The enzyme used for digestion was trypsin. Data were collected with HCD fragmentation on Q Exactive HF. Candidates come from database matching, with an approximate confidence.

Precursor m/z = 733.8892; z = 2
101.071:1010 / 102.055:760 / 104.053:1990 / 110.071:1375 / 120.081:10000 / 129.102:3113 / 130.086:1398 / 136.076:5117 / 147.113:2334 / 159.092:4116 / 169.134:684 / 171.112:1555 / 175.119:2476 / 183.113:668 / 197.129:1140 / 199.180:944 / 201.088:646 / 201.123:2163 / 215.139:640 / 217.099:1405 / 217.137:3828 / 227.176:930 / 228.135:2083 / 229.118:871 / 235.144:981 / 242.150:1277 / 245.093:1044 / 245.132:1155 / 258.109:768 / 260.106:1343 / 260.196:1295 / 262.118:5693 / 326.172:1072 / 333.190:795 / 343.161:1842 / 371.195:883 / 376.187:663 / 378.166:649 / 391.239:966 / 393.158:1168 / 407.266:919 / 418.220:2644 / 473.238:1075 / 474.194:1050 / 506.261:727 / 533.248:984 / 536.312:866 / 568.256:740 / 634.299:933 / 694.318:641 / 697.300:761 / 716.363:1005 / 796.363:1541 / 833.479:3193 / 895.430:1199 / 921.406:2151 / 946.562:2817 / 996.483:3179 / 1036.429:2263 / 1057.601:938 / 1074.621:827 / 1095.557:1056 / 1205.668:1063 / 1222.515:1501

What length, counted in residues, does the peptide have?
Residues: 12.

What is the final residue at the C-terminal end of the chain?
Lysine, written K.

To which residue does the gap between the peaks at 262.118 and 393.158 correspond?
The gap equals 131.040 and corresponds to methionine (M), which has a residue mass of 131.040.

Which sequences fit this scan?
FNMQLTPVEFIK
Chance of being right: 99%
Other possibilities: -

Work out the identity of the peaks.
147.113 y1 | 260.196 y2 | 407.266 y3 | 536.312 y4 | 833.479 y7 | 946.562 y8 | 1074.621 y9 | 1205.668 y10 | 262.118 b2 | 393.158 b3 | 634.299 b5 | 129.102 y1-H2O | 130.086 y1-NH3 | 1057.601 y9-NH3 | 245.093 b2-NH3 | 326.172 int PVE | 376.187 int VEF | 473.238 int PVEF | 101.071 immonium Q | 102.055 immonium E | 104.053 immonium M | 120.081 immonium F